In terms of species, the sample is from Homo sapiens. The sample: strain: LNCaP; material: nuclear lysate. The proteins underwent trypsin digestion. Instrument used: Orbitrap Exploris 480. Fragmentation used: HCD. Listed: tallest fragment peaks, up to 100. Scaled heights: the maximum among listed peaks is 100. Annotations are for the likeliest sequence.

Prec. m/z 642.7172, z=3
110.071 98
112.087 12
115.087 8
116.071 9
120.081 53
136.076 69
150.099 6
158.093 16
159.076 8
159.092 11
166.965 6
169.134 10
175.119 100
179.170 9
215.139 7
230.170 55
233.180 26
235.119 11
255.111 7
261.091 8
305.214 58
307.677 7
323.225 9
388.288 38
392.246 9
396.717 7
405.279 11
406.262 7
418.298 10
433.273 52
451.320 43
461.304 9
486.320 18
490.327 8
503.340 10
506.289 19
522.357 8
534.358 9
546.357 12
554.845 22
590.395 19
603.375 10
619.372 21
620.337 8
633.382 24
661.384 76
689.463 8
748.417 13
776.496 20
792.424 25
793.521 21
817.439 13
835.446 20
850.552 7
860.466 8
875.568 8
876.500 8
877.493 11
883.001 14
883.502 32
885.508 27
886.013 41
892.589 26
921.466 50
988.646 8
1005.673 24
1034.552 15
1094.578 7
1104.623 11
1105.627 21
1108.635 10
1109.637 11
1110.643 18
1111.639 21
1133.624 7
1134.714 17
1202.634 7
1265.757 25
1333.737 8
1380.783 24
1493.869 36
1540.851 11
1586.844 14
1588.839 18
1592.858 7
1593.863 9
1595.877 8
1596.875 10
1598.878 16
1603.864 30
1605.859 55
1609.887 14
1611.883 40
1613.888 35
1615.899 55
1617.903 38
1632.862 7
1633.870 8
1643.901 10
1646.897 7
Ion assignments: 175.119 [y1 +R], 793.521 [y4 +SVK[TMTpro]], 892.589 [y5 +V], 1005.673 [y6 +L], 503.340 [y6++], 1134.714 [y7 +E], 1265.757 [y8 +M], 633.382 [y8++], 1380.783 [y9 +D], 1493.869 [y10 +L], 433.273 [b1 +[TMTpro]-Q], 546.357 [b2 +L], 661.384 [b3 +D], 792.424 [b4 +M], 921.466 [b5 +E], 1034.552 [b6 +L], 1133.624 [b7 +V], 158.093 [y1-NH3], 590.395 [y2-NH3], 689.463 [y3-NH3], 776.496 [y4-NH3], 875.568 [y5-NH3], 988.646 [y6-NH3], 1202.634 [b8-H2O], 405.279 [a1], 1105.627 [a7], 112.087 [imm. R-NH3], 305.214 [cleaved tag]
Ranking:
#1 [TMTpro]-QLDMELVSVK[TMTpro]R (confident, 99%)
Modified residues: a TMTpro tag on the N-terminus and a TMTpro tag on K10; Formula: C72[13C]14H150N18[15N]4O24S; Calculated monoisotopic mass: 1925.1265 Da; Precursor error: +1.7 ppm; Explained intensity: 35%; Bond coverage: 8 of 10; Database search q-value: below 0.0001; From protein: REST corepressor 1 (RCOR1, Q9UKL0); Residues: 340-350; Protein's organism: Homo sapiens; Precursor neutral mass: 1925.130 Da; Order taken from the database: S8-K10